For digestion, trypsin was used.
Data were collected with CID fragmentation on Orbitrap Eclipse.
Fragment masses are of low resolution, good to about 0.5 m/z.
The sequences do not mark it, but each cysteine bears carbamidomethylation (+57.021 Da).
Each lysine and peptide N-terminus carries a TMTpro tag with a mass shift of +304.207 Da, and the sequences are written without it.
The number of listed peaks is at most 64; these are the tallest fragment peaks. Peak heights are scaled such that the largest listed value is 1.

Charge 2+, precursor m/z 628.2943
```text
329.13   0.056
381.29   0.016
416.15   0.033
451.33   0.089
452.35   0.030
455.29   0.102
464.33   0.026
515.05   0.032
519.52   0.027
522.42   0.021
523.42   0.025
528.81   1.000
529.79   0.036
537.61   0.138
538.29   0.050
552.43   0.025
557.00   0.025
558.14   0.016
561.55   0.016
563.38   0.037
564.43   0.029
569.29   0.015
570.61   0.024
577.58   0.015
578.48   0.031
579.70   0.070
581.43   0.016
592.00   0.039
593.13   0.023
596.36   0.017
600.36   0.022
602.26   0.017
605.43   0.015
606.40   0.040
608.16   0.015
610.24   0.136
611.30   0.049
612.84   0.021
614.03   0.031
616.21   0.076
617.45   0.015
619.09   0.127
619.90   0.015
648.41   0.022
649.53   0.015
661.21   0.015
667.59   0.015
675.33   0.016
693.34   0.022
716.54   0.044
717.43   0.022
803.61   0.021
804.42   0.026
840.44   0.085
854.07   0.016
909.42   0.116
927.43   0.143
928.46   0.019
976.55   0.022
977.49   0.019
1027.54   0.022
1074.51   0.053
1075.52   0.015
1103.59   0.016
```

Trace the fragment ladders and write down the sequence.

The precursor's neutral mass is 1254.574 Da, given m/z 628.2943 and charge 2+.

The y ladder begins at 19.018 (water plus a proton) and is read from the C-terminus:
y2 329.13: +310.11 = possibly F + Y, or M(+15.99) + Y
y3 416.15: +87.02 = S
y4 563.38: +147.23 = F
Spacing between the final y ion and MH+: 692.20 = residues not identified by this step

b fragments, read from the N-terminus, starting with one proton (1.007):
b? 606.40: +605.39 = possibly D + W, after taking off the terminal +304.21
b? 693.34: +86.94 = S
b? 840.44: +147.10 = F
b? 927.43: +86.99 = S
b? 1074.51: +147.08 = F
Step from the final b ion to the whole peptide (MH+ - H2O): 163.06 = Y

Partial sequence: <gap 605.39>SFSFY.

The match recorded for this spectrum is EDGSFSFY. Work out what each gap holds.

- (tmtpro)-EDG: calculated 605.298, observed 605.39
The peptide's calculated mass is 1254.573 Da.

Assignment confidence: 0.99
Interpreted peaks: {"329.13": "y2", "416.15": "y3", "563.38": "y4", "606.40": "b3", "619.09": "p-H2O(2+)", "693.34": "b4", "804.42": "y7-H2O", "840.44": "b5", "909.42": "b6-H2O", "927.43": "b6", "928.46": "b6+i", "1074.51": "b7", "1075.52": "b7+i"}